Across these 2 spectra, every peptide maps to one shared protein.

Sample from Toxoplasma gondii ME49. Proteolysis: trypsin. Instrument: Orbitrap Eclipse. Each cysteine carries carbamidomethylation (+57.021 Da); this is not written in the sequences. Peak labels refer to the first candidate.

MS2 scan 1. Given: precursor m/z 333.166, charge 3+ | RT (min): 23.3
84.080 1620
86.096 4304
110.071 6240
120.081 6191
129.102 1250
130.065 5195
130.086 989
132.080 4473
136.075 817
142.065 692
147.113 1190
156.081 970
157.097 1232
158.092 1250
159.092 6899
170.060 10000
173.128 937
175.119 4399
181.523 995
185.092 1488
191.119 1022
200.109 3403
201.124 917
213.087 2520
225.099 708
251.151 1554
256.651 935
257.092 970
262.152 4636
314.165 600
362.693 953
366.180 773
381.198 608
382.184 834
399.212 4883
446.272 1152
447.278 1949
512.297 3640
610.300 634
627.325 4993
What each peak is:
m/z 175.119: y1
m/z 262.152: y2
m/z 399.212: y3
m/z 200.109: y3++
m/z 512.297: y4
m/z 256.651: y4++
m/z 627.325: y5
m/z 314.165: y5++
m/z 362.693: y6++
m/z 158.092: y1-NH3
m/z 381.198: y3-H2O
m/z 382.184: y3-NH3
m/z 610.300: y5-NH3
m/z 157.097: int. SP-CO
m/z 185.092: int. SP
m/z 213.087: int. PD
m/z 225.099: int. HS
m/z 251.151: int. LH
m/z 366.180: int. DLH
m/z 86.096: Imm-L/I
m/z 110.071: Imm-H
m/z 159.092: Imm-W
Assignment: WSPDLHSR
Estimated probability: 99%
Next best: none close

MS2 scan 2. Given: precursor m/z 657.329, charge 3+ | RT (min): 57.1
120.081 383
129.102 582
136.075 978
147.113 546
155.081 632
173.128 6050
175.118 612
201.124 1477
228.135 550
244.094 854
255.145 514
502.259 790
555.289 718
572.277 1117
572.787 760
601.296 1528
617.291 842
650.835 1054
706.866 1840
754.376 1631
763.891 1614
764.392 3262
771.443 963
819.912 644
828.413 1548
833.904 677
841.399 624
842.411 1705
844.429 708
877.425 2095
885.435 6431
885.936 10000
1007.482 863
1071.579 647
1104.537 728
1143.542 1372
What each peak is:
m/z 175.118: y1
m/z 502.259: y4
m/z 617.291: y5
m/z 1143.542: y10
m/z 572.277: y10++
m/z 706.866: y12++
m/z 763.891: y13++
m/z 828.413: y14++
m/z 885.435: y15++
m/z 201.124: b2
m/z 255.145: y2-NH3
m/z 841.399: b15-NH3++
m/z 173.128: a2
m/z 228.135: int. IN
m/z 244.094: int. NE
m/z 120.081: Imm-F
m/z 885.936: y15++ iso1
Assignment: SINENLRPPANFDETPR
Estimated probability: 99%
Next best: none close

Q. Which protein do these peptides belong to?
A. Glideosome-associated protein with multiple-membrane spans GAPM2B (GAPM2B, S8F2F5).

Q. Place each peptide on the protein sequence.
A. SINENLRPPANFDETPR (58-74), WSPDLHSR (304-311).

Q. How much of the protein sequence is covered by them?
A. Together they cover 25 out of 426 residues (6%).